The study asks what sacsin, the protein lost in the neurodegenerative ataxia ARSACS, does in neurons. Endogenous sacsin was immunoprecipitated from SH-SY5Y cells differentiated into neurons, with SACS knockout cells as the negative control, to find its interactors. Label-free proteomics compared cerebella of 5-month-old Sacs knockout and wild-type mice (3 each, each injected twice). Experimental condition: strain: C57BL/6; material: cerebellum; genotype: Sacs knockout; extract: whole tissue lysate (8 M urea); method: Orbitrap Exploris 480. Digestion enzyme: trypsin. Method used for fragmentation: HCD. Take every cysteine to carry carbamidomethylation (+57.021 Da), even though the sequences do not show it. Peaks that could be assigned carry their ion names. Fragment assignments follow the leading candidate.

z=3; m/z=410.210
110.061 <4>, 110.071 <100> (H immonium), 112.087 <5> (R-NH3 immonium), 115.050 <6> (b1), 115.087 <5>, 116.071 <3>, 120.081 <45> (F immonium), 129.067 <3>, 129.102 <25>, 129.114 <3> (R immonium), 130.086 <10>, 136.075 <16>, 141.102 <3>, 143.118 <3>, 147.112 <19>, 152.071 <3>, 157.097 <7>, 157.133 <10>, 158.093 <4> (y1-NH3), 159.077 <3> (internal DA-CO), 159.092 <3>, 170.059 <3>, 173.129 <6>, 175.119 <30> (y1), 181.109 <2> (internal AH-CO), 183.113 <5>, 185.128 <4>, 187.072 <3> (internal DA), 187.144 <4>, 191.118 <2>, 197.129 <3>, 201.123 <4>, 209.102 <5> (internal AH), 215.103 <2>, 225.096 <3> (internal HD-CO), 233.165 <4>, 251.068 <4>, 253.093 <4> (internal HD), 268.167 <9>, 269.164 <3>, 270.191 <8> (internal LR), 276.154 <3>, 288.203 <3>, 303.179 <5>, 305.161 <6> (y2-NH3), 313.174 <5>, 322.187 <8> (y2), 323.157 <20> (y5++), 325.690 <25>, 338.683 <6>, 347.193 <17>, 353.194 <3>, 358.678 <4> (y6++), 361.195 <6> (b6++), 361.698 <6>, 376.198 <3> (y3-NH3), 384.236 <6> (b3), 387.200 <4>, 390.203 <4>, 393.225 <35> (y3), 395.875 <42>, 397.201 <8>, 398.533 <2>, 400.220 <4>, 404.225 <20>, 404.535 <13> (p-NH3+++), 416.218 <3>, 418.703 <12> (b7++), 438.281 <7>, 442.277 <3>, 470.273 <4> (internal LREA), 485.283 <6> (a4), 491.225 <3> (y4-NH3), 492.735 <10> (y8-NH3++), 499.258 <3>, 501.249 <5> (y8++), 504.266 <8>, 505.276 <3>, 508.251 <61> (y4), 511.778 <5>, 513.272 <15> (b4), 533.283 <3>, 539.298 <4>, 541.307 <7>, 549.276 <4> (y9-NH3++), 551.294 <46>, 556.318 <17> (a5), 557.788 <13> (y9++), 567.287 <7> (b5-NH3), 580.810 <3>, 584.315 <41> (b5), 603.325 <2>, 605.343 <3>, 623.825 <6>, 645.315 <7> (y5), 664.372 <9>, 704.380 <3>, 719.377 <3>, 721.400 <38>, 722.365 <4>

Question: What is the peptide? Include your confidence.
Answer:
- (+43.01)-ALREAHDAFR - 0.85

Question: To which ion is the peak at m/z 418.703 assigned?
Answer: The peak at m/z 418.703 comes from b7++, that is, the first 7 residues (ALREAHD), charge 2+.

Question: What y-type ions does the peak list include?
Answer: y1, y2, y3, y4, y5, y6, y8 and y9.